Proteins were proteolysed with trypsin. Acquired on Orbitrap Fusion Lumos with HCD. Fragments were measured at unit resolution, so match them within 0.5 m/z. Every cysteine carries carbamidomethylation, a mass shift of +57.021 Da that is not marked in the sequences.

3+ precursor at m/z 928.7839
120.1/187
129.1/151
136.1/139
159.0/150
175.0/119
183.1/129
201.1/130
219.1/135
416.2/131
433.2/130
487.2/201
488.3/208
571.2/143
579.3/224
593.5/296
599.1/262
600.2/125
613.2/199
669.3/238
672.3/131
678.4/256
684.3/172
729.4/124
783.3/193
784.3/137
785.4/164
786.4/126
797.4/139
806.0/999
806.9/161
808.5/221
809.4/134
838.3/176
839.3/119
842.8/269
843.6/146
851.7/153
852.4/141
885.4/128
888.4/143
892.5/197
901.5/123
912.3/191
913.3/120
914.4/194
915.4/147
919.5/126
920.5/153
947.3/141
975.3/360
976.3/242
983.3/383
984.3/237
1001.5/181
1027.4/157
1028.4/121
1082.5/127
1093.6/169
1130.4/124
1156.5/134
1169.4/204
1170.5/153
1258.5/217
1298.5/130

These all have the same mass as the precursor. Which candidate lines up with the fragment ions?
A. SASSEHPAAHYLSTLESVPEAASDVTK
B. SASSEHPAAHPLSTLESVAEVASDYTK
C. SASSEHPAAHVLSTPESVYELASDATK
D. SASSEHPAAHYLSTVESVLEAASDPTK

Choice B (SASSEHPAAHPLSTLESVAEVASDYTK).

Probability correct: 0.99
Fragment ions: 613.2 (y5) | 684.3 (y6) | 783.3 (y7) | 912.3 (y8) | 983.3 (y9) | 1082.5 (y10) | 1169.4 (y11) | 1298.5 (y12) | 1093.6 (y21(2+)) | 159.0 (b2) | 599.1 (b6) | 838.3 (b9) | 975.3 (b10) | 488.3 (b10(2+)) | 593.5 (b12(2+)) | 808.5 (b16(2+)) | 901.5 (b18(2+)) | 1001.5 (b20(2+)) | 678.4 (b14-18(2+)) | 842.8 (b17-18(2+)) | 892.5 (b18-18(2+)) | 947.3 (a10) | 136.1 (Y immonium) | 600.2 (b6 isotope) | 839.3 (b9 isotope) | 913.3 (y8 isotope) | 976.3 (b10 isotope) | 984.3 (y9 isotope) | 1170.5 (y11 isotope)